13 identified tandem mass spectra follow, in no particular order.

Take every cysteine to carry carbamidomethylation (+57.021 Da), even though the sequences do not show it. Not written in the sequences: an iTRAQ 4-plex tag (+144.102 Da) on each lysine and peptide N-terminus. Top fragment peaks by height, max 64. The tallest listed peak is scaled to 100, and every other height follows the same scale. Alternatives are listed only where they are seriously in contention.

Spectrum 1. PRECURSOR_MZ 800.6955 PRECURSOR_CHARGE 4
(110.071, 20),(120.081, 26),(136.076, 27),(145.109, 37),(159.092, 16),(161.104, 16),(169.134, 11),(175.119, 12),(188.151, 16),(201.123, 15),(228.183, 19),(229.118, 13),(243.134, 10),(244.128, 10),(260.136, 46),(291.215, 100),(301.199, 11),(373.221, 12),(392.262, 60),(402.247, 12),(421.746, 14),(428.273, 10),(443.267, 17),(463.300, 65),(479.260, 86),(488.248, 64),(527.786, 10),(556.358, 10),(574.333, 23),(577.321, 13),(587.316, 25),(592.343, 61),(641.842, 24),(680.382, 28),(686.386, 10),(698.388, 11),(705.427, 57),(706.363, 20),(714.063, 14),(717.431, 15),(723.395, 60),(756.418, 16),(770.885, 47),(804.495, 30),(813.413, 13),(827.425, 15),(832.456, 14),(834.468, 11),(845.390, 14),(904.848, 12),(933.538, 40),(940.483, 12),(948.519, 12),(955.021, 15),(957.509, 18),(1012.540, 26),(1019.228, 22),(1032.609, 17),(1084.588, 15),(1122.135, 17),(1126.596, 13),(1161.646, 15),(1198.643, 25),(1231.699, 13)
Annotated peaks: intact tag at 145.109, int(ID-28) at 201.123, int(ID) at 229.118, int(EL) at 243.134, b_1 at 260.136, y_1 at 291.215, b_2 at 373.221, y_2 at 392.262, int(KE) at 402.247, b_6(2+) at 421.746, y_3 at 463.300, b_7(2+) at 479.260, b_3 at 488.248, b_8(2+) at 527.786, y_4-18 at 574.333, b_9(2+) at 577.321, b_4 at 587.316, y_4 at 592.343, b_10(2+) at 641.842, b_15(3+) at 680.382, b_5 at 686.386, y_5 at 705.427, b_11(2+) at 706.363, y_10(2+) at 717.431, b_16(3+) at 723.395, b_17(3+) at 756.418, b_12(2+) at 770.885, y_6 at 804.495, b_13(2+) at 827.425, b_19(3+) at 832.456, y_21(3+) at 904.848, y_7 at 933.538, b_7-17 at 940.483, b_7 at 957.509, y_8 at 1032.609, b_16(2+) at 1084.588, y_17(2+) at 1122.135, y_9 at 1161.646, b_18(2+) at 1198.643
First choice: DIDVVRDPVEEELLKEVEVIEATK (confidence 0.99)
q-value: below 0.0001
Organism: Mus musculus
Residues the ladder does not order: none

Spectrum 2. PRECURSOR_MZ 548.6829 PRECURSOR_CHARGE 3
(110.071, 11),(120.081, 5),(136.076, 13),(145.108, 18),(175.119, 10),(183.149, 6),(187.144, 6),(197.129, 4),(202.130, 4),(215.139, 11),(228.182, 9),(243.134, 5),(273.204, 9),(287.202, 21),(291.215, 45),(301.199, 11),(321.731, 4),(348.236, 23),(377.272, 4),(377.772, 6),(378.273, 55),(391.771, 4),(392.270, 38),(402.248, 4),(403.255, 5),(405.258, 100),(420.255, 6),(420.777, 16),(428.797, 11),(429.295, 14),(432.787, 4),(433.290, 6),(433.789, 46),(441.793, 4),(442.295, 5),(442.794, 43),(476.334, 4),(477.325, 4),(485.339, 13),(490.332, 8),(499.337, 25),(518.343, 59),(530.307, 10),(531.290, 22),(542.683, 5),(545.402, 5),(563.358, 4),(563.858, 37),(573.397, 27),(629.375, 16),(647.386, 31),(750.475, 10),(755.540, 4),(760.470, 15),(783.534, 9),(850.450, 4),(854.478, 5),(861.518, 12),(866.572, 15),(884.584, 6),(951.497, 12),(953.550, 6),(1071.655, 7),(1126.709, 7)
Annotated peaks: intact tag at 145.108, int(IT-28) at 187.144, int(IT-18) at 197.129, b_1 at 202.130, int(IT) at 215.139, int(LE) at 243.134, a_2 at 273.204, b_3(2+) at 287.202, y_1 at 291.215, b_2 at 301.199, y_2 at 348.236, b_5(2+) at 392.270, y_3 at 405.258, b_6-18(2+) at 433.789, b_6(2+) at 442.794, b_7-18(2+) at 490.332, b_7(2+) at 499.337, y_4 at 518.343, prec-18(3+) at 542.683, a_3 at 545.402, b_8(2+) at 563.858, b_3 at 573.397, y_5-18 at 629.375, y_5 at 647.386, a_5 at 755.540, y_6 at 760.470, b_5 at 783.534, y_7 at 861.518, b_6-18 at 866.572, b_6 at 884.584, y_9 at 1071.655, b_8 at 1126.709
First choice: GVKPITLELGGK (confidence 0.99)
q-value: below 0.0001
Organism: Mus musculus
Residues the ladder does not order: P4-I5

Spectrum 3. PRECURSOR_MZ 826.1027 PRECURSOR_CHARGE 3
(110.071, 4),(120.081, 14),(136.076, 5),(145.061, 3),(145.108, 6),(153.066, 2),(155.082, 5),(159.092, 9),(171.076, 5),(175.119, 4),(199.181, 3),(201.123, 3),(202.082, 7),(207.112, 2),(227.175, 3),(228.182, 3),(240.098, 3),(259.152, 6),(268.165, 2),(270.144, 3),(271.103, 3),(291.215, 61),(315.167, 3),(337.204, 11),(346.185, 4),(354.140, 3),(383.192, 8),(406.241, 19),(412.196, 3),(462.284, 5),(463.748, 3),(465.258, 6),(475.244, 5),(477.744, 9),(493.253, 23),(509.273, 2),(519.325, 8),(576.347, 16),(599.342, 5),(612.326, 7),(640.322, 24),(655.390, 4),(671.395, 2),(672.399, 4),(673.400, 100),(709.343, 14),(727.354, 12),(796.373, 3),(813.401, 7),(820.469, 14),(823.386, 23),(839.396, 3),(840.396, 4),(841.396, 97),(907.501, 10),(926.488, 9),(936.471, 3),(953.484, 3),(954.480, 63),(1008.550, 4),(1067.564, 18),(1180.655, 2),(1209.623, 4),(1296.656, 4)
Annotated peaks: immonium F at 120.081, int(SG) at 145.061, intact tag at 145.108, int(PG) at 155.082, int(II-28) at 199.181, int(LS) at 201.123, int(SN) at 202.082, int(II) at 227.175, b_1 at 259.152, int(PGL) at 268.165, y_1 at 291.215, int(SNI) at 315.167, y_5(2+) at 337.204, b_2 at 346.185, int(PGLD) at 383.192, y_2 at 406.241, a_3 at 465.258, b_3-18 at 475.244, b_3 at 493.253, y_3 at 519.325, y_4 at 576.347, a_4 at 612.326, b_4 at 640.322, y_5-18 at 655.390, y_5 at 673.400, b_5-18 at 709.343, b_5 at 727.354, a_6 at 813.401, y_6 at 820.469, b_6-18 at 823.386, b_6 at 841.396, y_7 at 907.501, a_7 at 926.488, b_7-18 at 936.471, b_7 at 954.480, y_8 at 1008.550, b_8 at 1067.564, b_9 at 1180.655, y_11 at 1209.623, y_12 at 1296.656
First choice: NSFFSNIILSGGSTSFPGLDK (confidence 0.99)
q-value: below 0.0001
Organism: Mus musculus
Residues the ladder does not order: G11-S13

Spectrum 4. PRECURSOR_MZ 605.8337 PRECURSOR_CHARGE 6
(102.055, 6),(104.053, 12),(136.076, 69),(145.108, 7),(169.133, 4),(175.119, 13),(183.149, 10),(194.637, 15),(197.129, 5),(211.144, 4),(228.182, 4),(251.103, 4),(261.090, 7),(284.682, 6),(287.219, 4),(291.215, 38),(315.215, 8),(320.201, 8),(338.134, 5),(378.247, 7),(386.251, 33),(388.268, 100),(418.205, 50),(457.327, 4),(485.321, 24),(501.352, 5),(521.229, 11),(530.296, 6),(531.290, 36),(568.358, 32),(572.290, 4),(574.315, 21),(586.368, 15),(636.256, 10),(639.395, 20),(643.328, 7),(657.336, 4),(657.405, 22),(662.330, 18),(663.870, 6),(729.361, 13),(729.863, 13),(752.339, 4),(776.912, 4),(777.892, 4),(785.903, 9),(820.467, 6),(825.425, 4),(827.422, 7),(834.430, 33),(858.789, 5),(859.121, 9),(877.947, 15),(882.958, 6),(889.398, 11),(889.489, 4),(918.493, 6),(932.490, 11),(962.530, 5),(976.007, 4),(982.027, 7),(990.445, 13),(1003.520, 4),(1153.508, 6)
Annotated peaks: immonium E at 102.055, immonium M at 104.053, immonium Y at 136.076, intact tag at 145.108, int(PV-28) at 169.133, int(PL-28) at 183.149, y_2(2+) at 194.637, int(PV) at 197.129, int(PL) at 211.144, int(YS) at 251.103, int(ME) at 261.090, a_2 at 287.219, y_1 at 291.215, b_2 at 315.215, b_3 at 386.251, y_2 at 388.268, a_4 at 457.327, b_4 at 485.321, y_3 at 501.352, b_5-18 at 568.358, b_5 at 586.368, b_6-18 at 639.395, b_6 at 657.405, b_7 at 820.467, b_22(3+) at 858.789, b_22(3+) 13C at 859.121, b_8-18 at 889.489
First choice: GIAVTAYSPLGSPDRPYAKPEDPVVMEIPK (confidence 0.90)
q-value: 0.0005
Organism: Mus musculus
Residues the ladder does not order: G1-I2, S8-D22, P23-E27

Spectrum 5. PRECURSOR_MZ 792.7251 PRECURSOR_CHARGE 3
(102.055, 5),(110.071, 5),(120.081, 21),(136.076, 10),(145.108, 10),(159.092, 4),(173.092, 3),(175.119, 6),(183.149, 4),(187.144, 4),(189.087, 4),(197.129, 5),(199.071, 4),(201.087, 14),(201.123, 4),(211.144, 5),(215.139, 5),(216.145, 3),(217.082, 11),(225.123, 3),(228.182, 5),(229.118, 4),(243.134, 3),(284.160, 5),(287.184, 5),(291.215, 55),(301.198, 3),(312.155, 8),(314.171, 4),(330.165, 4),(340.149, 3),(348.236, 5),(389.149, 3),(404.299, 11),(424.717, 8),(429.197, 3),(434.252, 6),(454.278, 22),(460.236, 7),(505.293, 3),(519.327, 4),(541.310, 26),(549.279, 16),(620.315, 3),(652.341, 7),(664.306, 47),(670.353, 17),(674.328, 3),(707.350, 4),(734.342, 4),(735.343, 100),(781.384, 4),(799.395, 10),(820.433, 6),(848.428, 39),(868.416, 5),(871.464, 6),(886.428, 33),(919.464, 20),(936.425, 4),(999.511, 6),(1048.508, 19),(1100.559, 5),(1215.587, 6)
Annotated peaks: immonium E at 102.055, immonium F at 120.081, immonium Y at 136.076, intact tag at 145.108, int(AE-28) at 173.092, int(TL-28) at 187.144, int(DT-28) at 189.087, int(TL-18) at 197.129, int(DT-18) at 199.071, int(AE) at 201.087, int(LS) at 201.123, int(TL) at 215.139, b_1 at 216.145, int(DT) at 217.082, int(EL-18) at 225.123, int(LD) at 229.118, int(EL) at 243.134, b_2 at 287.184, y_1 at 291.215, int(LDT-18) at 312.155, int(IAE) at 314.171, int(LDT) at 330.165, int(AELD) at 429.197, b_3 at 434.252, y_2 at 454.278, y_3 at 541.310, b_4 at 549.279, y_4-18 at 652.341, b_5 at 664.306, y_4 at 670.353, a_6 at 707.350, b_6 at 735.343, y_5-18 at 781.384, y_5 at 799.395, a_7 at 820.433, b_7 at 848.428, y_6-18 at 868.416, y_6 at 886.428, b_8 at 919.464, y_7 at 999.511, b_9 at 1048.508, y_8 at 1100.559, y_9 at 1215.587
First choice: AAFDDAIAELDTLSEESYK (confidence 0.99)
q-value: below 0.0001
Organism: Mus musculus
Residues the ladder does not order: none

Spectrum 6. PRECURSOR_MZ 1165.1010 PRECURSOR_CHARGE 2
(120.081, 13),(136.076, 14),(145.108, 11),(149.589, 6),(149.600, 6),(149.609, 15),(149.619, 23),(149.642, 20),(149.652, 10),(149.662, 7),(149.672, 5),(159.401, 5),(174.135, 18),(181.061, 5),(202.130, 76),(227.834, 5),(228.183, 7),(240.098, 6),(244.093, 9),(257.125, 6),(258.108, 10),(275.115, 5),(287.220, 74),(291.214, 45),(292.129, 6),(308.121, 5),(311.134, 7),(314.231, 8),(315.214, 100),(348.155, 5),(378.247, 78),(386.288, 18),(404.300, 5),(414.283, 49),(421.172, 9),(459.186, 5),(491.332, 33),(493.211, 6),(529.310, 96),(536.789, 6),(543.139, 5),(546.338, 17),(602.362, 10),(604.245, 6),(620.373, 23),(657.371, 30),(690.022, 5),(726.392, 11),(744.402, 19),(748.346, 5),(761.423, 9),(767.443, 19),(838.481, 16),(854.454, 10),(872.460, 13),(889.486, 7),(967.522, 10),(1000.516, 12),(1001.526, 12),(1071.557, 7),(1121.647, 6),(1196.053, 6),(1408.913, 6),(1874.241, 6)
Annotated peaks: immonium F at 120.081, immonium Y at 136.076, intact tag at 145.108, a_1 at 174.135, b_1 at 202.130, int(QE-18) at 240.098, int(DQ) at 244.093, int(QQ) at 257.125, int(QE) at 258.108, a_2 at 287.220, y_1 at 291.214, int(YQ) at 292.129, b_2 at 315.214, int(EAF) at 348.155, y_2 at 378.247, a_3 at 386.288, b_3 at 414.283, int(YQE) at 421.172, int(DQSQ) at 459.186, y_3 at 491.332, b_4 at 529.310, y_4-18 at 602.362, y_4 at 620.373, b_5 at 657.371, b_6-18 at 726.392, b_6 at 744.402, y_5 at 767.443, y_6 at 838.481, b_7-18 at 854.454, b_7 at 872.460, y_7 at 967.522, b_8 at 1000.516, b_8 13C at 1001.526, b_9 at 1071.557
First choice: GIVDQSQQAYQEAFEISK (confidence 0.99)
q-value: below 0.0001
Organism: Mus musculus
Residues the ladder does not order: Y10-Q11

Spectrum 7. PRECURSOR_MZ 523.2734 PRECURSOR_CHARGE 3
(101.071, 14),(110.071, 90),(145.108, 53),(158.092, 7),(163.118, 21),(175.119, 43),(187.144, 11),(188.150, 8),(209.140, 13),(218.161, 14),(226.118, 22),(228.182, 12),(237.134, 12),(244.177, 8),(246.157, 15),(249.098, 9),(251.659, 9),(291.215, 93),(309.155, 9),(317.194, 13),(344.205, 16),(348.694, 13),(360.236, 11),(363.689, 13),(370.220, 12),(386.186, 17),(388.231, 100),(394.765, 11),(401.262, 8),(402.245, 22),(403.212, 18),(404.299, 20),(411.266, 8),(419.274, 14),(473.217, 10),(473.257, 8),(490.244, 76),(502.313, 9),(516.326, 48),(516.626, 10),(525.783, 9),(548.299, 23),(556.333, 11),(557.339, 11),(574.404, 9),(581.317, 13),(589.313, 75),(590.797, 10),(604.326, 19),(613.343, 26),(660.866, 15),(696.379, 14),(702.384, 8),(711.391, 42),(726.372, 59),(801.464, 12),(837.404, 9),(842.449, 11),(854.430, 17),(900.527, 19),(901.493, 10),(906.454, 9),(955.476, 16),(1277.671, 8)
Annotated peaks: immonium Q at 101.071, immonium H at 110.071, intact tag at 145.108, y_1-17 at 158.092, y_1 at 175.119, a_1 at 188.150, int(HV-28) at 209.140, int(PQ) at 226.118, int(HV) at 237.134, b_2 at 317.194, a_3 at 360.236, y_6(2+) at 363.689, b_3-18 at 370.220, y_3-17 at 386.186, b_3 at 388.231, y_3 at 403.212, y_4-17 at 473.217, y_4 at 490.244, y_5 at 589.313, y_10(2+) at 590.797, b_5 at 613.343, b_6-18 at 696.379, y_6 at 726.372, y_7-17 at 837.404, b_7 at 842.449, y_7 at 854.430, y_8 at 955.476
First choice: ATAPQTQHVSPMR (confidence 0.99)
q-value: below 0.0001
Organism: Mus musculus
Residues the ladder does not order: A1-T2, P4-Q5, P11-M12

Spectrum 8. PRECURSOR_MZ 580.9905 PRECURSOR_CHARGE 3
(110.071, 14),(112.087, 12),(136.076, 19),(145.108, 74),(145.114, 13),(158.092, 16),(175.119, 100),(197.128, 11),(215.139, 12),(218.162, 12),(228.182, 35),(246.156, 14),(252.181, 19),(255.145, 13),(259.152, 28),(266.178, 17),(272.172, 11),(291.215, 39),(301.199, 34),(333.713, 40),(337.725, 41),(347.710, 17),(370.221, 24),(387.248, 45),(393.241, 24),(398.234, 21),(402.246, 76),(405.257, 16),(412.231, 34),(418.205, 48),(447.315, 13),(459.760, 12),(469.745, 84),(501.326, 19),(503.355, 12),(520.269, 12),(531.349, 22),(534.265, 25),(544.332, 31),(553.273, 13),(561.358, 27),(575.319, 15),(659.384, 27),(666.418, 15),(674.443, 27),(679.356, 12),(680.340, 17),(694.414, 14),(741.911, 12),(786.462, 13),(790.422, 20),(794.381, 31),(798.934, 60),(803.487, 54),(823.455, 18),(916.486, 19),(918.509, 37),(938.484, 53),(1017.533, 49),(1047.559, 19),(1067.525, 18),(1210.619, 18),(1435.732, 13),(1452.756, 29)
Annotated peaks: immonium R-17 at 112.087, immonium Y at 136.076, intact tag at 145.108, y_1-17 at 158.092, y_1 at 175.119, b_1 at 259.152, b_2(2+) at 266.178, y_4(2+) at 337.725, b_3(2+) at 347.710, int(NK) at 387.248, y_5-18(2+) at 393.241, y_5(2+) at 402.246, b_4(2+) at 412.231, y_2 at 447.315, y_6(2+) at 459.760, b_5(2+) at 469.745, a_2 at 503.355, b_2 at 531.349, b_6(2+) at 534.265, y_3-17 at 544.332, y_3 at 561.358, prec-17(3+) at 575.319, a_3 at 666.418, y_4 at 674.443, int(KYED) at 680.340, b_3 at 694.414, y_9(2+) at 741.911, y_5-17 at 786.462, y_5 at 803.487, b_4 at 823.455, y_6 at 918.509, b_5 at 938.484, y_7 at 1047.559, b_6 at 1067.525, y_8 at 1210.619
First choice: NKYEDEINKR (confidence 0.99)
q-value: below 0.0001
Residues the ladder does not order: none

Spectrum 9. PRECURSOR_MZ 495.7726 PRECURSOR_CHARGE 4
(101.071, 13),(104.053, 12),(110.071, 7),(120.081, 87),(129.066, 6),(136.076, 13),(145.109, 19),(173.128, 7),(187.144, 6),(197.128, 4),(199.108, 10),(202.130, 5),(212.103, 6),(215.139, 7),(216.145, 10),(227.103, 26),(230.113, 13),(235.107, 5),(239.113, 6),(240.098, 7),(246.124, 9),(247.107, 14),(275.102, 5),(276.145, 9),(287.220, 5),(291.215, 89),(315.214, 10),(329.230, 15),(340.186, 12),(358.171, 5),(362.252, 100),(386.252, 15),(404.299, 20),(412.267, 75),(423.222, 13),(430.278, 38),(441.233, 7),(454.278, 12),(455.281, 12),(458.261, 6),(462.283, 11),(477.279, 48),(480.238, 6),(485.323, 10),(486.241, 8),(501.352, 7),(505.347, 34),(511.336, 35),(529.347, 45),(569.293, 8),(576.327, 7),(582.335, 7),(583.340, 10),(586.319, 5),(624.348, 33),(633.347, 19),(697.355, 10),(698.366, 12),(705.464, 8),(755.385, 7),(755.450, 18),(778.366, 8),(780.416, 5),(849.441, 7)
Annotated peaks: immonium Q at 101.071, immonium M at 104.053, immonium F at 120.081, intact tag at 145.109, int(LT-28) at 187.144, int(VP) at 197.128, int(PE-28) at 199.108, int(TQ-18) at 212.103, int(LT) at 215.139, b_1 at 216.145, int(PE) at 227.103, int(TQ) at 230.113, y_1 at 291.215, b_2 at 329.230, int(PEL) at 340.186, int(TQQ) at 358.171, y_2 at 362.252, b_3-18 at 412.267, b_3 at 430.278, int(PELT) at 441.233, y_3 at 477.279, a_4 at 501.352, b_4-18 at 511.336, b_4 at 529.347, int(PELTQ) at 569.293, y_4 at 624.348, int(PELTQQ) at 697.355, y_5 at 755.385
First choice: ALTVPELTQQMFDAK (confidence 0.99)
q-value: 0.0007
Residues the ladder does not order: P5-Q10

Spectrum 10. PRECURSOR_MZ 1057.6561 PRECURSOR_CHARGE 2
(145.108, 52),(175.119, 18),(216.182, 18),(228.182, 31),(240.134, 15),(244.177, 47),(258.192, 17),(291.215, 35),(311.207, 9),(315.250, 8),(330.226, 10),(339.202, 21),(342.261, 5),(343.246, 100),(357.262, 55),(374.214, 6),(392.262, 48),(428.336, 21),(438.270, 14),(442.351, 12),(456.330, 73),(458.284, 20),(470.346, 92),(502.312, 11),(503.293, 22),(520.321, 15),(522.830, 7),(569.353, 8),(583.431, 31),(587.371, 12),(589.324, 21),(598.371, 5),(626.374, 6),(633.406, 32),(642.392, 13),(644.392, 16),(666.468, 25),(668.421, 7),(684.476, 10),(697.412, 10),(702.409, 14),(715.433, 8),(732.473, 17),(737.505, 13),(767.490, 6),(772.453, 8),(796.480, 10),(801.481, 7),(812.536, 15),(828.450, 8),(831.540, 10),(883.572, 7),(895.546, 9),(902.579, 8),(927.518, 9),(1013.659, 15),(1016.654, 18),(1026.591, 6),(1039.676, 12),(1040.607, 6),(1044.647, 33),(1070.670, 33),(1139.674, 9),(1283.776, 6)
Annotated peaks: intact tag at 145.108, a_1 at 216.182, int(PAA) at 240.134, b_1 at 244.177, y_1 at 291.215, a_2 at 315.250, int(GK) at 330.226, int(PAAV) at 339.202, b_2 at 343.246, y_2 at 392.262, a_3 at 428.336, int(PAAVV) at 438.270, b_3 at 456.330, int(GAGK) at 458.284, y_3-18 at 502.312, y_3-17 at 503.293, y_3 at 520.321, b_8(2+) at 522.830, b_4 at 587.371, y_4 at 633.406, b_11(2+) at 642.392, b_5 at 644.392, b_6-18 at 697.412, b_6 at 715.433, y_5 at 732.473, b_7 at 772.453, y_6 at 831.540, y_7 at 902.579, a_8 at 1016.654, b_8 at 1044.647, y_9 at 1070.670, b_11 at 1283.776
First choice: VVIMGAGKPAAVVLQTK (confidence 0.99)
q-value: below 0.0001
Organism: Mus musculus
Residues the ladder does not order: P9-A10

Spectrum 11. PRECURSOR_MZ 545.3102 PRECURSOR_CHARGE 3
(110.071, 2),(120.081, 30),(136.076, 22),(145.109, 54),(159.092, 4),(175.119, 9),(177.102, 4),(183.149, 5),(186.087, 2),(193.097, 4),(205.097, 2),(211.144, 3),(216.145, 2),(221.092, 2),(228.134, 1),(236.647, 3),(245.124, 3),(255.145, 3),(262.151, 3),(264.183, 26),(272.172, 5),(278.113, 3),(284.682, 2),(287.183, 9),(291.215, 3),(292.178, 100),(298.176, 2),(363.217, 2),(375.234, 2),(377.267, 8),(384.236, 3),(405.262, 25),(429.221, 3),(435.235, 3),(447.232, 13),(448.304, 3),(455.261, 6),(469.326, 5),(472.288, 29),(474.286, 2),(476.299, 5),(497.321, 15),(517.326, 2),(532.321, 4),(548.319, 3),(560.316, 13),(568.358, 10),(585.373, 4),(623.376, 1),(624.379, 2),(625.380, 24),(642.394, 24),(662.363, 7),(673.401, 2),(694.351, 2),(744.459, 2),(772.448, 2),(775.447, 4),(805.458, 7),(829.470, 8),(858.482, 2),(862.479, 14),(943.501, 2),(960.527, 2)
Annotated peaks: immonium F at 120.081, immonium Y at 136.076, intact tag at 145.109, y_1 at 175.119, int(GF-28) at 177.102, int(PL-28) at 183.149, int(GY-28) at 193.097, int(GF) at 205.097, int(PL) at 211.144, b_1 at 216.145, int(GY) at 221.092, y_4-17(2+) at 228.134, y_4(2+) at 236.647, y_2-17 at 245.124, y_2 at 262.151, int(GYG) at 278.113, b_2 at 287.183, int(PIS) at 298.176, y_3 at 375.234, b_3 at 384.236, y_4-17 at 455.261, a_4 at 469.326, y_4 at 472.288, b_4 at 497.321, b_5 at 568.358, y_5 at 585.373, y_6-18 at 624.379, b_6 at 625.380, y_6 at 642.394, b_7 at 772.448, y_7 at 805.458, b_8 at 829.470, y_8 at 862.479
First choice: AAPLAGFGYGLPISR (confidence 0.99)
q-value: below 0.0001
Organism: Mus musculus
Residues the ladder does not order: none

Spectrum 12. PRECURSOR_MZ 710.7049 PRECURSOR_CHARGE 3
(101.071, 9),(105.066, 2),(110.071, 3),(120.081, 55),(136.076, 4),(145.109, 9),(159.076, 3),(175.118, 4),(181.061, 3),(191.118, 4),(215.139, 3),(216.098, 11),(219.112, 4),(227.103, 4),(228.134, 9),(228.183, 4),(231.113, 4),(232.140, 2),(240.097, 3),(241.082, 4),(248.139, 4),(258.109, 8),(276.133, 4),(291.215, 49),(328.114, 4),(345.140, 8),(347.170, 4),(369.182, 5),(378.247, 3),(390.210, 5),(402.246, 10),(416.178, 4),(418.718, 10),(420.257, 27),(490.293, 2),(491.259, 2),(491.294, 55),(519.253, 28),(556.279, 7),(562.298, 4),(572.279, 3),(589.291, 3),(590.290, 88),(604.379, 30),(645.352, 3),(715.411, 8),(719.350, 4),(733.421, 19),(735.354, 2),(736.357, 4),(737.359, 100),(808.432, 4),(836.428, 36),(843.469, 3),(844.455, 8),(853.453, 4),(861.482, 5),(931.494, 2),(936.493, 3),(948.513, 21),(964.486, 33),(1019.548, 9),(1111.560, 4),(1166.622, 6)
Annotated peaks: immonium Q at 101.071, immonium F at 120.081, intact tag at 145.109, int(TG) at 159.076, int(AF-28) at 191.118, int(SQ) at 216.098, int(AF) at 219.112, int(VQ) at 228.134, b_1 at 232.140, int(QE-18) at 240.097, int(QF-28) at 248.139, int(QE) at 258.109, int(QF) at 276.133, y_1 at 291.215, int(SQE) at 345.140, int(QFA) at 347.170, b_3 at 390.210, y_2-18 at 402.246, int(ASQE) at 416.178, y_2 at 420.257, a_4 at 491.259, y_3 at 491.294, b_4 at 519.253, a_5 at 562.298, b_5-18 at 572.279, b_5 at 590.290, y_4 at 604.379, y_5-18 at 715.411, b_6-18 at 719.350, y_5 at 733.421, b_6 at 737.359, a_7 at 808.432, b_7 at 836.428, y_6-18 at 843.469, y_6-17 at 844.455, y_6 at 861.482, y_7-17 at 931.494, a_8 at 936.493, y_7 at 948.513, b_8 at 964.486, y_8 at 1019.548, b_9 at 1111.560, y_9 at 1166.622
First choice: STGEAFVQFASQEIAEK (confidence 0.99)
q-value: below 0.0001
Residues the ladder does not order: T2-G3

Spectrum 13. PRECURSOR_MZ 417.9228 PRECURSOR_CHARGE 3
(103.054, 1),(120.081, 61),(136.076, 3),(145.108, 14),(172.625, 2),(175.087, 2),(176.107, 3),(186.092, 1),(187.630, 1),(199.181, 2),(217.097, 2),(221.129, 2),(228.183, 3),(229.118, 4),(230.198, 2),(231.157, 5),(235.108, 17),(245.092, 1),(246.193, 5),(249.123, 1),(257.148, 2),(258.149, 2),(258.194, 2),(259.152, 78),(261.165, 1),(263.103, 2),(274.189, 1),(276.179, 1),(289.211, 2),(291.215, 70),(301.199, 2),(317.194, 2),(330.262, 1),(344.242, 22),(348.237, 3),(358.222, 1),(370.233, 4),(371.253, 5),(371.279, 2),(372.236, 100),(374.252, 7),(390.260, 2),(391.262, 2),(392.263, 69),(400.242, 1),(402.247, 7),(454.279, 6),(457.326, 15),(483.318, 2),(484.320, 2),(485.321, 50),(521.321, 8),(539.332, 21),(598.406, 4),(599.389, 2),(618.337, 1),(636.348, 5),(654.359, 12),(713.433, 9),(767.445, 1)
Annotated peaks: immonium F at 120.081, intact tag at 145.108, y_2-18(2+) at 187.630, int(FT-28) at 221.129, int(ID) at 229.118, a_1 at 231.157, int(DF-28) at 235.108, int(FT) at 249.123, b_1 at 259.152, y_3-18(2+) at 261.165, int(DF) at 263.103, y_1-17 at 274.189, y_1 at 291.215, a_2 at 344.242, b_2 at 372.236, y_2-18 at 374.252, y_2 at 392.263, a_3 at 457.326, b_3 at 485.321, y_3-18 at 521.321, y_3 at 539.332, b_4 at 598.406, y_4-18 at 636.348, y_4 at 654.359, b_5 at 713.433, y_5 at 767.445
First choice: NILIDFTK (confidence 0.99)
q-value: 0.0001
Residues the ladder does not order: none

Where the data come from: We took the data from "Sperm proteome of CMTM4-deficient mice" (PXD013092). Organism of origin: Mus musculus. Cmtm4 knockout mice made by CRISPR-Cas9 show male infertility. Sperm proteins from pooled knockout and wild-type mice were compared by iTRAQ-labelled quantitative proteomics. Experimental condition: material: sperm; itraq mix: Cmtm4 knockout and wild type. Protein digestion was performed with trypsin. For these measurements the instrument was Q Exactive.